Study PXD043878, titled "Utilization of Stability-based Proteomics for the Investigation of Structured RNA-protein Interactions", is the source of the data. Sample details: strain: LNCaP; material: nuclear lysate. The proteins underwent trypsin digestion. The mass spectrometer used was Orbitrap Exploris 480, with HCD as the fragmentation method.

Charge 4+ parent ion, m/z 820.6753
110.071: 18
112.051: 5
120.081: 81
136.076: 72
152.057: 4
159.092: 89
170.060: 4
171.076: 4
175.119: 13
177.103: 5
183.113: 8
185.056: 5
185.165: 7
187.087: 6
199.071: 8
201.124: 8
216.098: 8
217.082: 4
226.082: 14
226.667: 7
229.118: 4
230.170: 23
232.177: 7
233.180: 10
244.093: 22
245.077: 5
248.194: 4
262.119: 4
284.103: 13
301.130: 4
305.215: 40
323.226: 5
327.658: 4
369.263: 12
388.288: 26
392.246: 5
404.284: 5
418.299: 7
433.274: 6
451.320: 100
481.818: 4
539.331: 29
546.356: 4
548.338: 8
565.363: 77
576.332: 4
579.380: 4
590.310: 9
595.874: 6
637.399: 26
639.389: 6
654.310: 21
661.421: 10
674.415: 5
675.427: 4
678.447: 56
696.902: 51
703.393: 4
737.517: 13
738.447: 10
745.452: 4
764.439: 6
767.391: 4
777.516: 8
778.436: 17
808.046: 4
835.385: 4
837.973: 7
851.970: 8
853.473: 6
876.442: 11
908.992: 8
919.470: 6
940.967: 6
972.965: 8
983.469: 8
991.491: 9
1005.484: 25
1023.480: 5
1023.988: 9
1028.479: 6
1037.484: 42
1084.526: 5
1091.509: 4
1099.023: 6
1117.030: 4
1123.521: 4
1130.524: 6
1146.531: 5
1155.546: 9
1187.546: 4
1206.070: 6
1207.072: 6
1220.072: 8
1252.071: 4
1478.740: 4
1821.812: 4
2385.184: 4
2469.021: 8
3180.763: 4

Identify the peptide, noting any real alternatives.
[+304.2071]-SM[+15.9949]DLSEYIIRGDDEEWNEVLNK[+304.2071] (0.90)

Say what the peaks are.
451.320: y1, 565.363: y2, 678.447: y3, 777.516: y4, 392.246: b1, 654.310: b3, 767.391: b4, 983.469: b6, 1146.531: b7, 972.965: b14^2, 1037.484: b15^2, 1130.524: b16^2, 1187.546: b17^2, 1252.071: b18^2, 548.338: y2-NH3, 661.421: y3-NH3, 590.310: b3-CH4SO, 703.393: b4-CH4SO, 919.470: b6-CH4SO, 1028.479: b15-H2O^2, 183.113: internal LS-H2O, 199.071: internal SE-H2O, 201.124: internal LS, 216.098: internal NE-CO, 217.082: internal SE, 226.082: internal NE-H2O, 229.118: internal DL, 244.093: internal NE, 245.077: internal DE, 301.130: internal WN, 136.076: immonium Y, 159.092: immonium W, 305.215: cleaved tag

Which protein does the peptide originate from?
RNA cytidine acetyltransferase (NAT10, Q9H0A0), residues 957 to 978.

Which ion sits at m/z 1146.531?
m/z 1146.531, ion b7, the first 7 residues (SMDLSEY), charge 1+.

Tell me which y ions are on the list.
y1, y2, y3 and y4.

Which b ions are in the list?
b1, b3, b4, b6, b7, b14, b15, b16, b17 and b18.